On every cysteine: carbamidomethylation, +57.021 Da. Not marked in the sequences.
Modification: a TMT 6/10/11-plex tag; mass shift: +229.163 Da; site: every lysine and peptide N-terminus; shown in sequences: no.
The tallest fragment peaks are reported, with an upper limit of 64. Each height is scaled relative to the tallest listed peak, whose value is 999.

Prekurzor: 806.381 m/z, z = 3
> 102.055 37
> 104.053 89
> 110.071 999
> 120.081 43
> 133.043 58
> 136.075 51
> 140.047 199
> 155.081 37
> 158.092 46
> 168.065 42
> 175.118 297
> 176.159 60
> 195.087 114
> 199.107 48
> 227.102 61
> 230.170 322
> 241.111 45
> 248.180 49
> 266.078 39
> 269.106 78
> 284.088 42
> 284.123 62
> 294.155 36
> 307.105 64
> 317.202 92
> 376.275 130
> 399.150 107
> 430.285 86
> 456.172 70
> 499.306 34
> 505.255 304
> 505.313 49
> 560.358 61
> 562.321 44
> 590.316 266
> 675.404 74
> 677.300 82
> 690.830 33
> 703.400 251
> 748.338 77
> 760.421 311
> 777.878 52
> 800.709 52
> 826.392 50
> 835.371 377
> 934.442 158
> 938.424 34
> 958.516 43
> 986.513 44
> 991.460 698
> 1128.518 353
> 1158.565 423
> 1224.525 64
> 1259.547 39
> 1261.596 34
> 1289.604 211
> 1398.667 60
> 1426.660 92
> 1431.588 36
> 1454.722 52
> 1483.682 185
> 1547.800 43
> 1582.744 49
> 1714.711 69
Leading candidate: SLCIGPEGDMHGVSAGDCAVR
Estimated confidence: 0.99
PTMs: only the fixed ones | Formula: C95[13C]4H162N29[15N]O34S3 | Explained intensity: 84% | Bonds covered: 15 of 20 | Precursor neutral mass: 2416.121 Da | Cleavage: one end was not made by the enzyme
Matched peaks: 102.055 -> E immonium; 104.053 -> M immonium; 110.071 -> H immonium; 133.043 -> C(cam) immonium; 155.081 -> internal GP; 158.092 -> y1-17; 175.118 -> y1; 195.087 -> internal HG; 199.107 -> internal PE-28; 227.102 -> internal PE; 230.170 -> whole tag; 241.111 -> internal MH-28; 269.106 -> internal MH; 284.123 -> internal GPE; 294.155 -> internal HGV; 317.202 -> b1; 399.150 -> internal PEGD; 430.285 -> b2; 505.255 -> y4; 562.321 -> a3; 590.316 -> b3; 675.404 -> a4; 677.300 -> y6; 703.400 -> b4; 748.338 -> y7; 760.421 -> b5; 800.709 -> prec-17^3; 826.392 -> b14-18^2; 835.371 -> y8; 934.442 -> y9; 958.516 -> a7; 986.513 -> b7; 991.460 -> y10; 1128.518 -> y11; 1158.565 -> b9; 1289.604 -> b10; 1398.667 -> a11; 1426.660 -> b11; 1483.682 -> b12; 1582.744 -> b13; 1714.711 -> y17

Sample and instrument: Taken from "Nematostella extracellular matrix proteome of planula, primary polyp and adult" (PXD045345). Taxonomy: Nematostella vectensis. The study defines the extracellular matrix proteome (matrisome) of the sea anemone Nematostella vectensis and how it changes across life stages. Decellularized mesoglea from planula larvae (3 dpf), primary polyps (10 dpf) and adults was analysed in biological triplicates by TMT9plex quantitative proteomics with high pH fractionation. The protease here was trypsin. What were the spectra measured on? Q Exactive.